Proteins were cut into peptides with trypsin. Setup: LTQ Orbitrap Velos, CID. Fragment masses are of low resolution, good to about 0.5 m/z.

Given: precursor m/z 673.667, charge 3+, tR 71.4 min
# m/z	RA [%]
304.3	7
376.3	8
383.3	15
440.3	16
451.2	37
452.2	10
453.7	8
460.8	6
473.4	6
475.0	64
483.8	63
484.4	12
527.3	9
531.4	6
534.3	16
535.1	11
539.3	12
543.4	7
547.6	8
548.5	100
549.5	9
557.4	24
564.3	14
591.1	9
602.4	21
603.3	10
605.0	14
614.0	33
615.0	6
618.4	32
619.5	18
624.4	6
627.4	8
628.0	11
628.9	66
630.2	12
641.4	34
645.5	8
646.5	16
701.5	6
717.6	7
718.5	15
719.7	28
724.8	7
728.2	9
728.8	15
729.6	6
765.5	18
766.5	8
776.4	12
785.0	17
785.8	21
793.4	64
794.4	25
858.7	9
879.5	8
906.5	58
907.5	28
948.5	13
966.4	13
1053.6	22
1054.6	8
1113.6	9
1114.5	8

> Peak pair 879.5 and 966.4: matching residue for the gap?
Gap 86.9: serine (S), residue mass 87.0.

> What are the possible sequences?
(tmt)-GMSIM(ox)NSFINDIFER
Posterior probability: 95%

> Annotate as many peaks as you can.
304.3 is y2, 451.2 is y3, 564.3 is y4, 793.4 is y6, 906.5 is y7, 453.7 is y7++, 1053.6 is y8, 527.3 is y8++, 628.0 is y10++, 701.5 is y11++, 618.4 is b4, 765.5 is b5, 879.5 is b6, 966.4 is b7, 483.8 is b7++, 1113.6 is b8, 557.4 is b8++, 614.0 is b9++, 785.0 is b12++, 858.7 is b13++, 948.5 is b7-H2O, 475.0 is b7-H2O++, 548.5 is b8-H2O++, 605.0 is b9-H2O++, 452.2 is y3 isotope, 766.5 is b5 isotope, 794.4 is y6 isotope, 907.5 is y7 isotope, 1054.6 is y8 isotope, 1114.5 is b8 isotope

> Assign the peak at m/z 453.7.
Ion: y7++. m/z: 453.7. Corresponds to the last 7 residues (INDIFER), charge 2+.

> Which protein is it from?
Histone H2B (PECAL_1P13530, A0A8J2WQN5), residues 50 to 64; it is shared, with other genes numbering 1.

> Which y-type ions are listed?
y2, y3, y4, y6, y7, y8, y10 and y11.